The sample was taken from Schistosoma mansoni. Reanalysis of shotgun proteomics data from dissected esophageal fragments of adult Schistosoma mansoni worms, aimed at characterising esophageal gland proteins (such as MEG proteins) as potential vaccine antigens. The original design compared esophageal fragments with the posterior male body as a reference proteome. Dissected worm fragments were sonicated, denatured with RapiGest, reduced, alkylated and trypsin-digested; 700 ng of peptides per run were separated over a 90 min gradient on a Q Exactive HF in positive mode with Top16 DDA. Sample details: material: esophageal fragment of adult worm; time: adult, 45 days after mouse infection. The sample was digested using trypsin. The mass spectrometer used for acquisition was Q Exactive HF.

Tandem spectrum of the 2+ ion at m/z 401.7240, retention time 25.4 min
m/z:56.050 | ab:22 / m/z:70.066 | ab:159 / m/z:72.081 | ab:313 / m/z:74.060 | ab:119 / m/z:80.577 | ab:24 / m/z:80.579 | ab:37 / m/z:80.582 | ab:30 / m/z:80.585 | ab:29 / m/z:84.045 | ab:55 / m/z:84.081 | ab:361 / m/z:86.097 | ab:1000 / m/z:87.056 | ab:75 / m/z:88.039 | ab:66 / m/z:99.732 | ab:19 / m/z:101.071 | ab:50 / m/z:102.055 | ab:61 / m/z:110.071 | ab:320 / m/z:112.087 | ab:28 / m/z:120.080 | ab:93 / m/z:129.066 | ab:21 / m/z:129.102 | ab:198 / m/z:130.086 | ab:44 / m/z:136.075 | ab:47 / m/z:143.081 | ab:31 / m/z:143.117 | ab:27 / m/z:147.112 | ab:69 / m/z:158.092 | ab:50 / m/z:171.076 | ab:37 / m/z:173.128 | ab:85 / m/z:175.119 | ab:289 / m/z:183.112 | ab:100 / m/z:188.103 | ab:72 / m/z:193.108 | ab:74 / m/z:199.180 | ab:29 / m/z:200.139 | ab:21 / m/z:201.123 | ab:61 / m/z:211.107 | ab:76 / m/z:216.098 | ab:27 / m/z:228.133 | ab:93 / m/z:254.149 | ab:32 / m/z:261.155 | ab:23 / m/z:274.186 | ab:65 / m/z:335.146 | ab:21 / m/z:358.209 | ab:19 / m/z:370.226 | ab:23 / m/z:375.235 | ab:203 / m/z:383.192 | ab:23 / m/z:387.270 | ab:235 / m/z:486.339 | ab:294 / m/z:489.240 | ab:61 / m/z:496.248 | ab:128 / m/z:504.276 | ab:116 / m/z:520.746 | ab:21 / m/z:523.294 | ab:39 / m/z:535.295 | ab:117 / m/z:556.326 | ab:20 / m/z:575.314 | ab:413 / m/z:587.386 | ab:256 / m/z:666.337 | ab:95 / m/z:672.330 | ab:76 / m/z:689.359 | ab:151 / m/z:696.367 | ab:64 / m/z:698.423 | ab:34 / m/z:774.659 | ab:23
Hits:
* LNAEISR | probable, 95%
PTMs: none
Formula: C33H59N11O12
Calculated mass: 801.4345 Da
Matched intensity: 40%
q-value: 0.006
From protein: Protein phosphatase inhibitor 2 (G4VPT3)
Residues: 163-169
Protein's organism: Schistosoma mansoni
Neutral mass: 801.433 Da
Labelled peaks: [(175.119, "y1"), (375.235, "y3"), (504.276, "y4"), (575.314, "y5"), (689.359, "y6"), (228.133, "b2"), (158.092, "y1-NH3"), (358.209, "y3-NH3"), (672.330, "y6-NH3"), (211.107, "b2-NH3"), (200.139, "a2"), (84.045, "immonium E-H2O"), (86.097, "immonium L/I"), (87.056, "immonium N"), (102.055, "immonium E"), (112.087, "immonium R-NH3")]